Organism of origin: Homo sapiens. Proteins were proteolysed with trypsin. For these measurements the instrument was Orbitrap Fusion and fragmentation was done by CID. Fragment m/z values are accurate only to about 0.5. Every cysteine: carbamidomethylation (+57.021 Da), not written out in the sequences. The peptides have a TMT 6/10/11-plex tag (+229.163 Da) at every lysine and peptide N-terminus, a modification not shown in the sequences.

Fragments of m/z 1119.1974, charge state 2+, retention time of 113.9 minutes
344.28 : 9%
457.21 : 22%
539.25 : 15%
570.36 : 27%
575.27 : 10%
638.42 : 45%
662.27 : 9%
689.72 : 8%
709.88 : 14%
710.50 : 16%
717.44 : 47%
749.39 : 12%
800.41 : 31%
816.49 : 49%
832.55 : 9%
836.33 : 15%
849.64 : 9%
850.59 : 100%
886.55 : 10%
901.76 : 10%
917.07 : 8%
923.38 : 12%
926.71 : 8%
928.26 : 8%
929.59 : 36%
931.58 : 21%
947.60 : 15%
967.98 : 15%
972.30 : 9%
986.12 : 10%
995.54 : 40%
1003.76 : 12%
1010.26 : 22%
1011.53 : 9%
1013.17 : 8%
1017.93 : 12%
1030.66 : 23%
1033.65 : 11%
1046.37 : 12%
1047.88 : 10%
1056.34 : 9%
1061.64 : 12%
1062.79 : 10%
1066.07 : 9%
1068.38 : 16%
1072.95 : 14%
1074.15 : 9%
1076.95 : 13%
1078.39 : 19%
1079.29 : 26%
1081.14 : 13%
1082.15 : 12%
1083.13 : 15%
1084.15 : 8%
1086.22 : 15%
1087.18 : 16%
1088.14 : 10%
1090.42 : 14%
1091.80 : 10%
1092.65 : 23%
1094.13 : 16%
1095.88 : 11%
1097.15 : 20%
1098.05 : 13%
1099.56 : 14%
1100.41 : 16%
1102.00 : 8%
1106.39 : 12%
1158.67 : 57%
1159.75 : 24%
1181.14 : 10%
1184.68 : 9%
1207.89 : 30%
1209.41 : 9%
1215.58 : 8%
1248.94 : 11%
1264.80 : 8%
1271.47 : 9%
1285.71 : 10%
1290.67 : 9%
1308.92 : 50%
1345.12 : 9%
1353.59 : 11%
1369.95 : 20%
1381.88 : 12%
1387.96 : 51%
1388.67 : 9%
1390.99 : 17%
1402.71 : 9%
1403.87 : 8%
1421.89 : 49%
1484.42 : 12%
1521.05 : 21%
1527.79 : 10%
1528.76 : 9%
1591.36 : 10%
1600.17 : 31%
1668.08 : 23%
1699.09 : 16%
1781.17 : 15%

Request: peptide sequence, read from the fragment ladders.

Neutral mass 2236.380 Da (precursor m/z 1119.1974, 2+).

Series: y; read from: C-terminus; start: water plus a proton (19.018):
y2 539.25: +520.23 = a gap that could be K(+229.16) + Y
y3 638.42: +99.17 = V
y5 850.59: +212.17 = a gap that could be D + P, or L/I + V
y6 1207.89: +357.30 = K(+229.16)
y7 1308.92: +101.03 = T
y8 1421.89: +112.97 = L/I
y9 1521.05: +99.16 = V
y10 1668.08: +147.03 = F
y11 1781.17: +113.09 = L/I
Delta (MH+ - last y): 456.22 = a gap that could be A + R, or L/I + N, or Q + V, after taking off the terminal +229.16

In the b series, reading runs from the N-terminus and begins at a proton (1.007):
b1 344.28: +343.27 = N with the terminal +229.16
b2 457.21: +112.93 = L/I
b3 570.36: +113.15 = L/I
b4 717.44: +147.08 = F
b5 816.49: +99.05 = V
b6 929.59: +113.10 = L/I
b7 1030.66: +101.07 = T
b8 1387.96: +357.30 = K(+229.16)
b10 1600.17: +212.21 = a gap that could be D + P, or L/I + V
b11 1699.09: +98.92 = V
The last b ion falls 520.29 short of MH+ minus water, which corresponds to a gap that could be K(+229.16) + Y

These singly charged ions give only part of the sequence: NLLFVLTK<gap 212.21>V<gap 520.23>. Leu and Ile weigh the same, so both are written L.

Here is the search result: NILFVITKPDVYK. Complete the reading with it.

212.21: PD, 212.080 by calculation
520.23: YK[+229.1629], 520.321 by calculation
Peptide mass: 2236.380 Da (calculated).

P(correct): 0.99
Peak assignments: b1 344.28, b2 457.21, y2 539.25, b3 570.36, y3 638.42, b4 717.44, b10^2 800.41, b5 816.49, y5 850.59, b6 929.59, y12^2 947.60, b7 1030.66, y6 1207.89, y7 1308.92, b8-18 1369.95, b8 1387.96, y8 1421.89, y9 1521.05, b10 1600.17, y10 1668.08, b11 1699.09, y11 1781.17